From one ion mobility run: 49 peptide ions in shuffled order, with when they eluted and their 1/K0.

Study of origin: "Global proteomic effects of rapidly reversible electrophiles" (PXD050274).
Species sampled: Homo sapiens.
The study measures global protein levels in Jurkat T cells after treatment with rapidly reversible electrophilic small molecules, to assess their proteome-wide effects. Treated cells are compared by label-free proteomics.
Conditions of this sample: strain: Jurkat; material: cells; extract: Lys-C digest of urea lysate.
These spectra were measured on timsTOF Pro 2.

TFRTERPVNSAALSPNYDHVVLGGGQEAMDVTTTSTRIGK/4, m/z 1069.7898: 32.0 min, 1/K0 1.206
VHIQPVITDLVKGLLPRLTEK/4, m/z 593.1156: 46.1 min, 1/K0 0.850
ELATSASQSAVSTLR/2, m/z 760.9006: 28.5 min, 1/K0 1.026
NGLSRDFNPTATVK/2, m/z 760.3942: 25.6 min, 1/K0 1.005
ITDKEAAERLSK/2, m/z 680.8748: 17.3 min, 1/K0 0.947
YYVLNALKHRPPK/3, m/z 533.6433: 23.9 min, 1/K0 0.815
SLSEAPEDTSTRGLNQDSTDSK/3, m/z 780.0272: 21.5 min, 1/K0 0.894
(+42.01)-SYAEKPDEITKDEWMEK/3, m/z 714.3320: 30.5 min, 1/K0 0.952
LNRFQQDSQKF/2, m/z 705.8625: 22.3 min, 1/K0 0.971
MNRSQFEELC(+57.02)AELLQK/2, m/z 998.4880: 38.0 min, 1/K0 1.122
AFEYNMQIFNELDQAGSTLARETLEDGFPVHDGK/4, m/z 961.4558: 53.2 min, 1/K0 1.072
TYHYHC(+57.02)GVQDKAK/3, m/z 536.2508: 13.1 min, 1/K0 0.774
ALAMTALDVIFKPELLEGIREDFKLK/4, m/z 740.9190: 51.6 min, 1/K0 0.951
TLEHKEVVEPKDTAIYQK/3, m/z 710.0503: 20.8 min, 1/K0 0.887
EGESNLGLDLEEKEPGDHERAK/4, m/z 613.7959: 24.6 min, 1/K0 0.860
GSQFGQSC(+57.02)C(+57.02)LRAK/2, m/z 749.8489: 19.6 min, 1/K0 1.011
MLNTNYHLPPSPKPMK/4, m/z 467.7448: 26.4 min, 1/K0 0.795
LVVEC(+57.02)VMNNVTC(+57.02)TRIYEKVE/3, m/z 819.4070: 37.2 min, 1/K0 0.975
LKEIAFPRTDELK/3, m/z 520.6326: 28.4 min, 1/K0 0.834
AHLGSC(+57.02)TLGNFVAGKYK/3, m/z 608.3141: 28.4 min, 1/K0 0.883
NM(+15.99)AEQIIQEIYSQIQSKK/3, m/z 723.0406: 46.5 min, 1/K0 0.929
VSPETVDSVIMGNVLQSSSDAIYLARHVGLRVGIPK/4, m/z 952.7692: 53.0 min, 1/K0 1.120
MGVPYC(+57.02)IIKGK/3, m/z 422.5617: 29.5 min, 1/K0 0.741
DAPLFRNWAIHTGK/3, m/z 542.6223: 33.3 min, 1/K0 0.789
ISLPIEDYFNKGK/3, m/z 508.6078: 38.2 min, 1/K0 0.803
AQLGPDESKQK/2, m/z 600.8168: 14.1 min, 1/K0 0.873
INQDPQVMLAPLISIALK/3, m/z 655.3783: 53.5 min, 1/K0 0.925
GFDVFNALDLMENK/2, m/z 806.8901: 49.8 min, 1/K0 1.042
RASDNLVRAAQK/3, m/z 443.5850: 15.8 min, 1/K0 0.757
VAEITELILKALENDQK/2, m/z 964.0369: 49.3 min, 1/K0 1.259
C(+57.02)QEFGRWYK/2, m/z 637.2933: 26.0 min, 1/K0 0.918
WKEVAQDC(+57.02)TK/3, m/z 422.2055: 17.2 min, 1/K0 0.767
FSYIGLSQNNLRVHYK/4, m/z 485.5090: 30.7 min, 1/K0 0.754
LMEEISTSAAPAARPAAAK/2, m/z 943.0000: 25.4 min, 1/K0 1.146
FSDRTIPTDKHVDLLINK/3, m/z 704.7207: 28.4 min, 1/K0 0.876
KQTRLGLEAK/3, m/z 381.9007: 15.7 min, 1/K0 0.724
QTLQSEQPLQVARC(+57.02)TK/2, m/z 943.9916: 24.2 min, 1/K0 1.118
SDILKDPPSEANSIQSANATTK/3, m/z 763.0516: 26.2 min, 1/K0 0.892
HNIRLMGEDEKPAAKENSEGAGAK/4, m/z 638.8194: 17.5 min, 1/K0 0.886
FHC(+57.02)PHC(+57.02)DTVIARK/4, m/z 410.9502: 17.6 min, 1/K0 0.705
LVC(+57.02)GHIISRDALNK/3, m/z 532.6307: 22.9 min, 1/K0 0.816
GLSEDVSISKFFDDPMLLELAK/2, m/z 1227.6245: 50.7 min, 1/K0 1.272
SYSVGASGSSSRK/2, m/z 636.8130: 13.8 min, 1/K0 0.946
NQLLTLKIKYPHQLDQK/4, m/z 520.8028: 29.8 min, 1/K0 0.782
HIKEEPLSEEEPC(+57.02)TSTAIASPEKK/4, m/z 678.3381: 22.8 min, 1/K0 0.948
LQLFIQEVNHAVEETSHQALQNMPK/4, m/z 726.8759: 44.3 min, 1/K0 0.946
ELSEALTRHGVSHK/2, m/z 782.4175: 18.2 min, 1/K0 1.036
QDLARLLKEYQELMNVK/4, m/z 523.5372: 44.6 min, 1/K0 0.837
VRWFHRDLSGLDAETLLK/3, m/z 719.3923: 34.9 min, 1/K0 0.903